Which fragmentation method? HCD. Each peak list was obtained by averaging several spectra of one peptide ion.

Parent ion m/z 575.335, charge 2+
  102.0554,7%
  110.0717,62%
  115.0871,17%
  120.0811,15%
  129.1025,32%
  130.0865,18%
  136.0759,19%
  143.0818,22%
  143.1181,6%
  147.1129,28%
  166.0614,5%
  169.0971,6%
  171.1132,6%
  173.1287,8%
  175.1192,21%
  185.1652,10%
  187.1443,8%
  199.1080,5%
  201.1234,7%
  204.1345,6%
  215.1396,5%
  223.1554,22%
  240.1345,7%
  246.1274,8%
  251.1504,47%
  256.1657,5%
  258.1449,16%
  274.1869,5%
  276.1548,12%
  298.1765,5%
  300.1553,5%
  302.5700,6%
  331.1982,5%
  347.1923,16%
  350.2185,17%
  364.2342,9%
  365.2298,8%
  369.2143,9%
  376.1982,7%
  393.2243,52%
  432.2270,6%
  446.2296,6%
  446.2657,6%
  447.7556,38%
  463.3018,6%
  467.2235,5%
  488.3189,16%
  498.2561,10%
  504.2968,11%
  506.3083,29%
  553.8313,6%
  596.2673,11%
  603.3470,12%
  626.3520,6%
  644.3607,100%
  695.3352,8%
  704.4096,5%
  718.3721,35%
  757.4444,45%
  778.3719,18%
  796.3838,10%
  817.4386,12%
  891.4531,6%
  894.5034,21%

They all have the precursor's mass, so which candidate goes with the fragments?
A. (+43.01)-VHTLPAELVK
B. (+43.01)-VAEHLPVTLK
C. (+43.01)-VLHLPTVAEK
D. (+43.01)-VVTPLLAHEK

The peptide is (+43.01)-VLHLPTVAEK (C).

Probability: 99%
Assigned peaks: 102.0554 -> immonium E, 110.0717 -> immonium H, 115.0871 -> a(1), 129.1025 -> y(1)-H2O, 130.0865 -> y(1)-NH3, 143.0818 -> b(1), 143.1181 -> internal VA-CO, 147.1129 -> y(1), 171.1132 -> internal VA, 173.1287 -> internal TV-CO, 199.1080 -> internal PT, 201.1234 -> internal TV, 223.1554 -> internal LH-CO, 251.1504 -> internal LH, 256.1657 -> b(2), 258.1449 -> y(2)-H2O, 276.1548 -> y(2), 298.1765 -> internal PTV, 300.1553 -> internal VAE, 347.1923 -> y(3), 364.2342 -> internal LHL, 365.2298 -> a(3), 369.2143 -> internal PTVA, 393.2243 -> b(3), 446.2657 -> y(4), 447.7556 -> y(8)^2+, 498.2561 -> internal PTVAE, 504.2968 -> y(9)^2+, 506.3083 -> b(4), 626.3520 -> y(6)-H2O, 644.3607 -> y(6), 704.4096 -> b(6), 757.4444 -> y(7), 894.5034 -> y(8)